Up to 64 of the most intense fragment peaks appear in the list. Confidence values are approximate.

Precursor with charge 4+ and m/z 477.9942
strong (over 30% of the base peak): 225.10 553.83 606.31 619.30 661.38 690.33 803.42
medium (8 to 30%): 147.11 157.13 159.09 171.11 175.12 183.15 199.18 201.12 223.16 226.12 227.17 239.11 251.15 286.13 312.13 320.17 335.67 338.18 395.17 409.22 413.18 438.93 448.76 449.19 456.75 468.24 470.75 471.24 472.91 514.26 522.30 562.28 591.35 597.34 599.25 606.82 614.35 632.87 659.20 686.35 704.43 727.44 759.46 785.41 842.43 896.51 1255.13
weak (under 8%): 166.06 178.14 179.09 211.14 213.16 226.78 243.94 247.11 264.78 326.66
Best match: SSHTWVALSHIAGLC(+57.02)NR [almost certain, 99%]
PTMs: carbamidomethylation on C15
Chemical formula: C82H129N27O24S
Calculated mass: 1907.9424 Da
Error: +2.7 ppm
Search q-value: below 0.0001
Protein match: Sodium/potassium-transporting ATPase subunit alpha-3 (Atp1a3, Q6PIC6)
Residues: 404-420
Protein's organism: Mus musculus
Residues whose order the peaks leave open: S1-H3, A7-L8, C15-N16
Labelled peaks:
  690.33 y6
  803.42 y7
  606.31 y11(2+)
  619.30 y5
  225.10 y3(2+)
  409.22 ALSH internal
  159.09 Imm-W
  449.19 y3
  338.18 LSH internal
  514.26 y9(2+)
  413.18 b4
  395.17 b4-18
  470.75 y8(2+)
  599.25 b5
  175.12 y1
  562.28 y4
  312.13 b3

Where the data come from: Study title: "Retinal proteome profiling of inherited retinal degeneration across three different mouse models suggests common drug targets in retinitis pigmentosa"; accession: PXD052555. Sample organism: Mus musculus. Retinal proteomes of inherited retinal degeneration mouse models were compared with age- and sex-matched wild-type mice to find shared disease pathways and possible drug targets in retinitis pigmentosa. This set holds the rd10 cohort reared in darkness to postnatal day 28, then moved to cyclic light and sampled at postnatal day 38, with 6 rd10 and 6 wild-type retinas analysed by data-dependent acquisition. Experimental condition: material: retina; genotype: wild type; health: healthy; time: postnatal day 38; setting: dark rearing to postnatal day 28, then cyclic light rearing for 9 days; sex: male. The peptides come from proteins digested with trypsin. MS instrument: Q Exactive | fragmentation: HCD.